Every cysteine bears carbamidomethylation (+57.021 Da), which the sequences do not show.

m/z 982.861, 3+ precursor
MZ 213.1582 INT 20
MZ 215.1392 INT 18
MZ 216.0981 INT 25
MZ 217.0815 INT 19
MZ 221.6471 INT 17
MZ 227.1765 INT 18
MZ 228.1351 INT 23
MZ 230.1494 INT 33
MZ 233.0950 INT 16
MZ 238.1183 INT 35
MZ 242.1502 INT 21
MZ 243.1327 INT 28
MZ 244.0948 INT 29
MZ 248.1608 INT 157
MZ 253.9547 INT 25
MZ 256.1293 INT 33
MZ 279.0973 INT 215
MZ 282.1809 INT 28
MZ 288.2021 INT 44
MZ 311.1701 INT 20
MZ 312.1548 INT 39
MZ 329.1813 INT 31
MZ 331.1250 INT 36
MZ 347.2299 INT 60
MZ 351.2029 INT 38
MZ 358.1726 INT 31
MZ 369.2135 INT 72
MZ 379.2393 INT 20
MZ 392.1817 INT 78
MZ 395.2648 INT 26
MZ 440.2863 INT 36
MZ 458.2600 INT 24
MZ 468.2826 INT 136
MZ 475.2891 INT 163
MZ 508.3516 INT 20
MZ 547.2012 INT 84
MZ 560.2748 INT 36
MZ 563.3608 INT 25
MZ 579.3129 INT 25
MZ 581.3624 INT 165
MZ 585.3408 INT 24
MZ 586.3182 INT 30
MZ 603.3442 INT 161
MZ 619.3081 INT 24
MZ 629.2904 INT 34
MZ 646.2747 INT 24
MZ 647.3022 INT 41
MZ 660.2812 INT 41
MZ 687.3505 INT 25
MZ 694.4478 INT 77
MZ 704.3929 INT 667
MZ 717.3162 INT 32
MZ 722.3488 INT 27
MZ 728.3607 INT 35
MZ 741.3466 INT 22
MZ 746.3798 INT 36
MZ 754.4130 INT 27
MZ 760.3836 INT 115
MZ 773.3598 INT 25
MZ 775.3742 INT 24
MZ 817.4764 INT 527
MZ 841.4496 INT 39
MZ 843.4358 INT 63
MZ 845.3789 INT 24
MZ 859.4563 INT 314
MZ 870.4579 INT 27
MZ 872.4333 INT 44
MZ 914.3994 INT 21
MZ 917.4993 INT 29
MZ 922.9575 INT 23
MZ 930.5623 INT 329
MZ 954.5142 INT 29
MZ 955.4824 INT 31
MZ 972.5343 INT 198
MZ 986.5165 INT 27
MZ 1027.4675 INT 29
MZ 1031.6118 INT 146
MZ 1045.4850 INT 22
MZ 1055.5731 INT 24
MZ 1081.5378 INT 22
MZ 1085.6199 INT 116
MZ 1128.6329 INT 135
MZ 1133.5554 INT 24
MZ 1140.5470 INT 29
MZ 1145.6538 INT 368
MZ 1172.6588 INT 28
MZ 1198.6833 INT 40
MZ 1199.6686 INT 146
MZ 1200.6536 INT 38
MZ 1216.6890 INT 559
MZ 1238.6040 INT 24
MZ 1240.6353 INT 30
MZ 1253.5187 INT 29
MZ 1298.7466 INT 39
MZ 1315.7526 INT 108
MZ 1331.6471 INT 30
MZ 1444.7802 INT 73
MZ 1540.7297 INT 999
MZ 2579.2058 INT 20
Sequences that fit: {"YDLPASLVILSESNEVANTLLTQQVTK": "99%"}
Monoisotopic mass: 2945.5597 Da
Matched intensity: 70%
Backbone bonds with an ion: 21 of 26
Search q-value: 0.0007
Protein: PAT complex subunit CCDC47 (NEMVEDRAFT_v1g203929, A7RYA4)
Protein positions: 219-245
Species: Nematostella vectensis
Neutral mass: 2945.561 Da
Stretches of unproven order: Y1-D2, P4-A5, E12-N14, T26-K27
Matched peaks:
213.1582 → int(LV)
215.1392 → int(TL)
216.0981 → int(NT)
217.0815 → int(SE)
227.1765 → int(IL)
228.1351 → int(QV)
230.1494 → y2-H2O
238.1183 → int(PAS-H2O)
244.0948 → int(NE)
248.1608 → y2
256.1293 → int(PAS)
279.0973 → b2
282.1809 → int(LPA)
311.1701 → int(NTL-H2O)
329.1813 → int(NTL)
331.1250 → int(ESN)
347.2299 → y3
358.1726 → int(TQQ)
369.2135 → int(LPAS)
392.1817 → b3
458.2600 → y4-NH3
468.2826 → int(PASLV)
475.2891 → y4
560.2748 → b5
581.3624 → int(PASLVI)
585.3408 → y5-H2O
586.3182 → y5-NH3
603.3442 → y5
619.3081 → a6
629.2904 → b6-H2O
647.3022 → b6
704.3929 → y6
760.3836 → b7
817.4764 → y7
841.4496 → b8-H2O
859.4563 → b8
922.9575 → y17-NH3 2+
930.5623 → y8
954.5142 → b9-H2O
972.5343 → b9
1031.6118 → y9
1085.6199 → b10
1128.6329 → y10-NH3
1145.6538 → y10
1172.6588 → b11
1198.6833 → y11-H2O
1199.6686 → y11-NH3
1216.6890 → y11
1298.7466 → y12-NH3
1315.7526 → y12
1444.7802 → y13

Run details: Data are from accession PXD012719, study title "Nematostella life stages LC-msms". Derived from Nematostella vectensis. Proteins were cut into peptides with trypsin. The instrument in this experiment was Q Exactive. The peak lists were processed by MaxQuant, which moves fragments of known charge to their 1+ m/z.